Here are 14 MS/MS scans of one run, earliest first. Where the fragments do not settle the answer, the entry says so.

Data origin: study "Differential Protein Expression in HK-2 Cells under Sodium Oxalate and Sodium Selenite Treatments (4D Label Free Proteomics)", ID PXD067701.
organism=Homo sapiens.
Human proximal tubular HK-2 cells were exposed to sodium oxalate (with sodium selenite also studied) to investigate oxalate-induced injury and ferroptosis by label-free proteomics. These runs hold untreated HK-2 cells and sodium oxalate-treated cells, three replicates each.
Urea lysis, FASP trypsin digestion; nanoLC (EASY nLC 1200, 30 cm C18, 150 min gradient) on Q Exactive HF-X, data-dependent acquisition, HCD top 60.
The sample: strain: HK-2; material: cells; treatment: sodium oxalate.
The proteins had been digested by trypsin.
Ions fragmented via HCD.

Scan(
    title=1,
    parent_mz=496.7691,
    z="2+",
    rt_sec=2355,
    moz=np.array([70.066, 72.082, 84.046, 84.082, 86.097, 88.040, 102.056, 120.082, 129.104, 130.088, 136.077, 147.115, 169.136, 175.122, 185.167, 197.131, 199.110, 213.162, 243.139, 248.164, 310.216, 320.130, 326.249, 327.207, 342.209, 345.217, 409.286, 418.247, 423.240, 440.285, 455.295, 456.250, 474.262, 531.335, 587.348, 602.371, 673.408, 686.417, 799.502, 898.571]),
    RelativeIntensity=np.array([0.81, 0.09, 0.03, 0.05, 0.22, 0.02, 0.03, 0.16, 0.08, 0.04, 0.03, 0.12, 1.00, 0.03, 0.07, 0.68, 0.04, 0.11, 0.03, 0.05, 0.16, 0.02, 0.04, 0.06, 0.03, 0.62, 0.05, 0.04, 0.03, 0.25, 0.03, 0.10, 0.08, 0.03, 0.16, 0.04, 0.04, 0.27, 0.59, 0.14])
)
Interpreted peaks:
175.122  y1
418.247  y4
531.335  y5
602.371  y6
673.408  y7
320.130  b3
88.040  a1
72.082  imm. V
86.097  imm. L/I
120.082  imm. F
Likeliest peptide: DGFAALGVSR
Confidence: medium, 75%

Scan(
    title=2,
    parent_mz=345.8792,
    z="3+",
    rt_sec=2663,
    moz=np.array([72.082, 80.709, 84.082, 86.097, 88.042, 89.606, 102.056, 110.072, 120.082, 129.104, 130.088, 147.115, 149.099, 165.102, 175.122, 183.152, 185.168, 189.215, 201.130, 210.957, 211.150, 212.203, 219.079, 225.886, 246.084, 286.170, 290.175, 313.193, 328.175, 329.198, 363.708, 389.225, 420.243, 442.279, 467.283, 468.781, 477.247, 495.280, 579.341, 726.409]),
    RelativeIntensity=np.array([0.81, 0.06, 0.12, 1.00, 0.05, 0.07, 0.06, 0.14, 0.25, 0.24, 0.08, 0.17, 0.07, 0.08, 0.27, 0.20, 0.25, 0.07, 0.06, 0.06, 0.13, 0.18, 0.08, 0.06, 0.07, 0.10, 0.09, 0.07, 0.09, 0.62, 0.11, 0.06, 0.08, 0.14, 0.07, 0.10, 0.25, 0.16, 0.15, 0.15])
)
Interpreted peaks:
175.122  y1
329.198  y3
165.102  y3²⁺
442.279  y4
579.341  y5
290.175  y5²⁺
726.409  y6
363.708  y6²⁺
420.243  y7²⁺
468.781  y8²⁺
495.280  internal PIFH
72.082  imm. V
86.097  imm. L/I
110.072  imm. H
120.082  imm. F
Likeliest peptide: VPIFHIPGR
Confidence: high, 99%
Error: +12.8 ppm
Bonds covered: 7 of 8
From protein: Pre-mRNA-splicing factor ATP-dependent RNA helicase PRP16 (DHX38, Q92620)

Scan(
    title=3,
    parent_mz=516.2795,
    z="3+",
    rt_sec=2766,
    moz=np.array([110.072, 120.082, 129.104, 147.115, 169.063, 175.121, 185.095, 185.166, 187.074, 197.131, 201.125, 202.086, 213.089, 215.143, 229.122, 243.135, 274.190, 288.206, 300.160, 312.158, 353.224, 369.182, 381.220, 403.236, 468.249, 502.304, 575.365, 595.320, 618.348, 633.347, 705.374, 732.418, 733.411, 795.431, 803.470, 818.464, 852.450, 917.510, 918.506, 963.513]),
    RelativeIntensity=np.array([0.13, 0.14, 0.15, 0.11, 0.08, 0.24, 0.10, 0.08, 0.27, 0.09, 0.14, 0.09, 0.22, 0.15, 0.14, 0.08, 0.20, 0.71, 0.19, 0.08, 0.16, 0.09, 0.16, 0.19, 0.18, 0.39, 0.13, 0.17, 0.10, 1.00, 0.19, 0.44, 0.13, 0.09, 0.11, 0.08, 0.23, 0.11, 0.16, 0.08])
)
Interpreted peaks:
147.115  y1
795.431  y6
852.450  y7
618.348  y11²⁺
197.131  b2
312.158  b3
468.249  b5
129.104  y1-H2O
110.072  imm. H
Likeliest peptide: VPDVGVQGPDWHLK
Confidence: fairly high, 85%
Error: +14.7 ppm
Bonds covered: 6 of 13
From protein: Neuroblast differentiation-associated protein AHNAK (AHNAK, Q09666)

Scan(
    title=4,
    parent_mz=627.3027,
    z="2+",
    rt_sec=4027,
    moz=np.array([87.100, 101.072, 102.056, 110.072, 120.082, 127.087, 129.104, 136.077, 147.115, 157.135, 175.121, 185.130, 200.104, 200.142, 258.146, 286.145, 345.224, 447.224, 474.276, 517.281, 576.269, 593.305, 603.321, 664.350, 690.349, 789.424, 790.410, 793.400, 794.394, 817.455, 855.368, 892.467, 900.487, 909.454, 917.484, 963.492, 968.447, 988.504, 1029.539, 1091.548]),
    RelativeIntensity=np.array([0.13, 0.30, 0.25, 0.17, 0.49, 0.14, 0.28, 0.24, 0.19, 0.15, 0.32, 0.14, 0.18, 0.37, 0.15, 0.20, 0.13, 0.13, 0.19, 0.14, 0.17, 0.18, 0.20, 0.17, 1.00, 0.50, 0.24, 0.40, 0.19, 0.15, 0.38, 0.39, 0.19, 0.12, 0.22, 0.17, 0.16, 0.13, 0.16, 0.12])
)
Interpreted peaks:
175.121  y1
855.368  y6
968.447  y7
286.145  b3
258.146  a3
102.056  imm. E
136.077  imm. Y
Likeliest peptide: DGLISWDEYR
Confidence: low, 45%

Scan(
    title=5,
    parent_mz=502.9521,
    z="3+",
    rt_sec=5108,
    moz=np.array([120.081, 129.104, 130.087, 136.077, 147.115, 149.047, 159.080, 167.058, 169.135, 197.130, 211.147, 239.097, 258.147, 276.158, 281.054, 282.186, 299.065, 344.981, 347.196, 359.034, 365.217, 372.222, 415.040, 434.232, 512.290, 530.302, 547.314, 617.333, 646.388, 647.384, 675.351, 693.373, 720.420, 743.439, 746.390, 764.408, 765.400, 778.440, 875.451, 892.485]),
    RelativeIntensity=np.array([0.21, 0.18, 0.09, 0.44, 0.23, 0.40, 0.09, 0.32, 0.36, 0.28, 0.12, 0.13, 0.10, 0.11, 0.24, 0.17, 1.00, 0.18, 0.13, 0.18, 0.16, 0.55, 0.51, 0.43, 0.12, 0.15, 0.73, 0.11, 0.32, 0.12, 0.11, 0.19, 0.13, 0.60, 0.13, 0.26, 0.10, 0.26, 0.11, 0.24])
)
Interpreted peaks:
147.115  y1
276.158  y2
347.196  y3
434.232  y4
547.314  y5
646.388  y6
743.439  y7
372.222  y7²⁺
530.302  b5
693.373  b6
764.408  b7
129.104  y1-H2O
130.087  y1-NH3
258.147  y2-H2O
512.290  b5-H2O
675.351  b6-H2O
746.390  b7-H2O
159.080  internal SA
169.135  internal PV-CO
197.130  internal PV
211.147  internal PL
282.186  internal PLA
617.333  internal PLATYA
120.081  imm. F
136.077  imm. Y
Likeliest peptide: FPLATYAPVISAEK
Confidence: high, 99%
Error: +14.2 ppm
Bonds covered: 9 of 13

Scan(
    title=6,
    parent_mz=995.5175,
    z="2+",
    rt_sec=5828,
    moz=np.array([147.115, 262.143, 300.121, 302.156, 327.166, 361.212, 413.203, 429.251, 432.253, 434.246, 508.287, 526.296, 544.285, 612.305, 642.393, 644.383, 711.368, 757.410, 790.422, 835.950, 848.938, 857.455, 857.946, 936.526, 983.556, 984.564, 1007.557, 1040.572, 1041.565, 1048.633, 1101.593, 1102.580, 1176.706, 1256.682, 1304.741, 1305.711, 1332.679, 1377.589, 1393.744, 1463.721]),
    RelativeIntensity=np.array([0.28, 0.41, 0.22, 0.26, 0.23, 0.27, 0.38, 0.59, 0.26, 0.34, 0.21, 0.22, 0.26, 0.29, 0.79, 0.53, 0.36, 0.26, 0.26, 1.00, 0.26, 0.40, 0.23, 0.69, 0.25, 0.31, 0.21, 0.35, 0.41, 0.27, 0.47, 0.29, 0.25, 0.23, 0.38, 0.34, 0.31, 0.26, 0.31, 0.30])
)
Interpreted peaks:
147.115  y1
262.143  y2
361.212  y3
432.253  y4
642.393  y6
835.950  y15²⁺
302.156  internal FPG
544.285  internal PGFLE
Likeliest peptide: [Carbamyl]-EFPGFLENQKDPLAVDK
Confidence: very low, 25%

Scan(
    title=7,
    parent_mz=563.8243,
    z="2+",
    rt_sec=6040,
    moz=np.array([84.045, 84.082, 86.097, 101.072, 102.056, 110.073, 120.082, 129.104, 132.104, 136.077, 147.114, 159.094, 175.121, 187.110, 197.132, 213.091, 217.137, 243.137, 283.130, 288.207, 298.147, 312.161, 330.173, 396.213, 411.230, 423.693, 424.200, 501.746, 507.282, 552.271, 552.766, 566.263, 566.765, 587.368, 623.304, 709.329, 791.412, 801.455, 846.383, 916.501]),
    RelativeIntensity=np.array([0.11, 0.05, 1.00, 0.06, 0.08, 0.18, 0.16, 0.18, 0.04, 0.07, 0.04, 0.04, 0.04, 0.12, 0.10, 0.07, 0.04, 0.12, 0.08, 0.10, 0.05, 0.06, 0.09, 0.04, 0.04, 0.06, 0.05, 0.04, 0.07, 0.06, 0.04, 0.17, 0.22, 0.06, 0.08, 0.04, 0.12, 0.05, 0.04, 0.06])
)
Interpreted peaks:
175.121  y1
288.207  y2
916.501  y7
507.282  y8²⁺
86.097  imm. L/I
159.094  imm. W
Likeliest peptide: IPDWIVDLR
Confidence: medium, 75%

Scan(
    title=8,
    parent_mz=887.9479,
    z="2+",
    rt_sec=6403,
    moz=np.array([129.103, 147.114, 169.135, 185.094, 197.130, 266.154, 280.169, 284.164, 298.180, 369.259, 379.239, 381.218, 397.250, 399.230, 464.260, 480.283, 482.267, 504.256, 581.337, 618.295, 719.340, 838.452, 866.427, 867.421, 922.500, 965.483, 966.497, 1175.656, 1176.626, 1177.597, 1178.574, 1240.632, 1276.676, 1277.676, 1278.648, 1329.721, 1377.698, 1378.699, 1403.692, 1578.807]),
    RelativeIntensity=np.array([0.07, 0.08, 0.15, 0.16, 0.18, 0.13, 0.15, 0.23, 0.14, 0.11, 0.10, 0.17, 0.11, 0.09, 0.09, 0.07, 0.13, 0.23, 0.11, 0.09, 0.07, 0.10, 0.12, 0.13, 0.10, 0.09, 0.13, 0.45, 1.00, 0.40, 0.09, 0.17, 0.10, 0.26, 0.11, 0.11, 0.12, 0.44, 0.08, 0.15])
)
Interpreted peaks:
922.500  y8
1240.632  y11
1403.692  y12
129.103  a2
Likeliest peptide: VGNTYGNFSLATMFPR
Confidence: low, 60%

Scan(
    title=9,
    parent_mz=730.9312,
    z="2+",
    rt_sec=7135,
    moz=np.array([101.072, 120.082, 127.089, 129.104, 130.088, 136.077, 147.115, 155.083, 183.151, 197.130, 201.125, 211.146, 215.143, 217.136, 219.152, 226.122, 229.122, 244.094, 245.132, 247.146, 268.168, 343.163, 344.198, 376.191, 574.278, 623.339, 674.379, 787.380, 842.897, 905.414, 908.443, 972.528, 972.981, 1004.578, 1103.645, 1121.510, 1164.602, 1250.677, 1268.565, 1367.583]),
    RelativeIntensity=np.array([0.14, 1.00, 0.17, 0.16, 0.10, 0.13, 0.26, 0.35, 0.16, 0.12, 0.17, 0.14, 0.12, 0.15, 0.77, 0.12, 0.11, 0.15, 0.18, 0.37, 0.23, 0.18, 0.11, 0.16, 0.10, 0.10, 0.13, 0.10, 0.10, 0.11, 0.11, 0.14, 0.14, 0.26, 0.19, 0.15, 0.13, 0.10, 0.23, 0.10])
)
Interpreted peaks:
147.115  y1
1004.578  y9
1103.645  y10
674.379  y12²⁺
211.146  b2
129.104  y1-H2O
130.088  y1-NH3
183.151  a2
344.198  internal PFV
120.082  imm. F
Likeliest peptide: IPFVSTDIINTLK
Confidence: fairly high, 85%
Error: +13.1 ppm
Bonds covered: 5 of 12
From protein: Cordon-bleu protein-like 1 (COBLL1, Q53SF7)

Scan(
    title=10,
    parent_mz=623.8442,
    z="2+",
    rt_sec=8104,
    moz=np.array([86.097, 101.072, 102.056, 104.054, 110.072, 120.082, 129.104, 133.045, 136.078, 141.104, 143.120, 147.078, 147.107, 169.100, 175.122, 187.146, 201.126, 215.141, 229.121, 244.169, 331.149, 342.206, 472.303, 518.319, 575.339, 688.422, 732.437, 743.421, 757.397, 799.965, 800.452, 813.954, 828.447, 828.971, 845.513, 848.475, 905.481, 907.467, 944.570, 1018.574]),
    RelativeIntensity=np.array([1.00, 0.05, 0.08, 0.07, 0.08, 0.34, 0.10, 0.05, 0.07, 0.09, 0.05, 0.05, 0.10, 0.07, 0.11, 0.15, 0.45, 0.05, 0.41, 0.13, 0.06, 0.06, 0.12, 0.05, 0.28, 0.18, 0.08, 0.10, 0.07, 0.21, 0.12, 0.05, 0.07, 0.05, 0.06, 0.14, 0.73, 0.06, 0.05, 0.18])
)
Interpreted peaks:
175.122  y1
518.319  y4
575.339  y5
688.422  y6
905.481  y8
1018.574  y9
229.121  b2
342.206  b3
201.126  a2
331.149  internal LGC[Carbamidomethyl]
86.097  imm. L/I
104.054  imm. M
133.045  imm. C(cam)
Likeliest peptide: DLLGC[Carbamidomethyl]LGMVIR
Confidence: high, 99%
Error: +13.2 ppm
Bonds covered: 6 of 10
From protein: G-protein coupled receptor 143 (GPR143, P51810)

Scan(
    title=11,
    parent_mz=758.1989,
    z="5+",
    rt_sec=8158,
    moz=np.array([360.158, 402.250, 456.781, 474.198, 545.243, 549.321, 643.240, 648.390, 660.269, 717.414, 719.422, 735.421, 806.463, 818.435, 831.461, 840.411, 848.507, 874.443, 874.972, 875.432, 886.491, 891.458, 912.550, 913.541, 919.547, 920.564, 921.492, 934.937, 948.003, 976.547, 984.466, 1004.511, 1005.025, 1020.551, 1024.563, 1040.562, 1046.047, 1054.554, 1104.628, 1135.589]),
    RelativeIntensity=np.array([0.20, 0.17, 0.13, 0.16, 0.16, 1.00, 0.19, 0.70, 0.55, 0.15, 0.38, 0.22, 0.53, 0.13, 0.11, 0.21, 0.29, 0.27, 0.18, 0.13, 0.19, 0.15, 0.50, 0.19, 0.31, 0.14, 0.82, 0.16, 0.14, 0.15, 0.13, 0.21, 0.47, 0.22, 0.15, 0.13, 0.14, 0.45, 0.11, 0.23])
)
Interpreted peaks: no ion series assigned
Likeliest peptide: no reliable match

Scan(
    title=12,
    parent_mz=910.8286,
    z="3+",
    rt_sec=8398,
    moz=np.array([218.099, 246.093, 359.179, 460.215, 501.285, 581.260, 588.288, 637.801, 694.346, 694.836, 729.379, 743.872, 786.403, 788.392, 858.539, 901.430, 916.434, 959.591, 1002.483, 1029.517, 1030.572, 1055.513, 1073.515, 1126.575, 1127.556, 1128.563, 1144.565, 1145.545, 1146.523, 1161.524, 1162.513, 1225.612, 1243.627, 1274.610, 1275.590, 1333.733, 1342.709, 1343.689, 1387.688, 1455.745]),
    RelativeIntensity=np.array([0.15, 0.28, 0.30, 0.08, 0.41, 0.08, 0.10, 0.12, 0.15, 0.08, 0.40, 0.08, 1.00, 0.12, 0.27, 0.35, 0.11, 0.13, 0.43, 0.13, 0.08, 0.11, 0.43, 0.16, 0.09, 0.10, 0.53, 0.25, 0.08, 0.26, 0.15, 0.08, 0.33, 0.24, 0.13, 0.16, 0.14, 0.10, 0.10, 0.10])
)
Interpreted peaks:
858.539  y8
959.591  y9
1126.575  b20-H2O²⁺
Likeliest peptide: QILDWHFANLEFANATPLSTLSLK picked at isotope +1
Confidence: low, 55%

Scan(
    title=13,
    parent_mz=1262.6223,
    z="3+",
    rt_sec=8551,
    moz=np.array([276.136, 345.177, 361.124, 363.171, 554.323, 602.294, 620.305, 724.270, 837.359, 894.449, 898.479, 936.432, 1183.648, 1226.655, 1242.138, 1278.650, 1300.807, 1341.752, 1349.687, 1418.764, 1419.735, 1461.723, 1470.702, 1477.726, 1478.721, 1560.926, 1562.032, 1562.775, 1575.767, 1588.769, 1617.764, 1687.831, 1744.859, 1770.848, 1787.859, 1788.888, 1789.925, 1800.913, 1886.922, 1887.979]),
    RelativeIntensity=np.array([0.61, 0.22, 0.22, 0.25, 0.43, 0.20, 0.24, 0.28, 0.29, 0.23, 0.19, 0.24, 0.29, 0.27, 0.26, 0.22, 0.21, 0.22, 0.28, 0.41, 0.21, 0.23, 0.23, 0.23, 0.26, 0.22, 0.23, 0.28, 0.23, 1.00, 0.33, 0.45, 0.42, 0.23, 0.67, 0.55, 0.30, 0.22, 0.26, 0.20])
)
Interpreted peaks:
554.323  y4
898.479  y7
1226.655  y10
1470.702  y12
1617.764  y13
1787.859  y15
894.449  y15²⁺
1886.922  y16
276.136  b2
363.171  b3
620.305  b6
1770.848  y15-NH3
602.294  b6-H2O
345.177  internal SSAV
Likeliest peptide: FQSSAVMALQEAC[Carbamidomethyl]EAYLVGLFEDTNLC[Carbamidomethyl]AIHAK[Carbamyl]R
Confidence: very low, 30%

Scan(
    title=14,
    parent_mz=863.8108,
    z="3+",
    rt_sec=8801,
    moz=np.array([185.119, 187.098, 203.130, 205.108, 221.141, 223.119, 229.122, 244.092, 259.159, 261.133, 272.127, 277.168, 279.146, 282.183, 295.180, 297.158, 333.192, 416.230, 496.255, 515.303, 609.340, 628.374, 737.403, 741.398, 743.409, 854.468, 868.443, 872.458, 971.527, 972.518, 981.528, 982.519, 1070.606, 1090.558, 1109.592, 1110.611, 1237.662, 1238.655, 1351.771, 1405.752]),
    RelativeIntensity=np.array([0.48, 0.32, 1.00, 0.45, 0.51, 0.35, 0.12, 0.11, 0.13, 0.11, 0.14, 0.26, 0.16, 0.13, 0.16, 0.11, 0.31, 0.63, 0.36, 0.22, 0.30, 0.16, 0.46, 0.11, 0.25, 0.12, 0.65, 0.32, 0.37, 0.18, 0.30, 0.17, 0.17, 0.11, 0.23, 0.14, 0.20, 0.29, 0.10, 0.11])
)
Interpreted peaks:
416.230  y4
515.303  y5
628.374  y6
743.409  y7
872.458  y8
971.527  y9
1070.606  y10
1351.771  y13
1238.655  y23²⁺
741.398  y14-NH3²⁺
282.183  internal PAL
Likeliest peptide: LYGSTLN[Deamidated]IDLFPALVVEDLVPGSR
Confidence: very low, 30%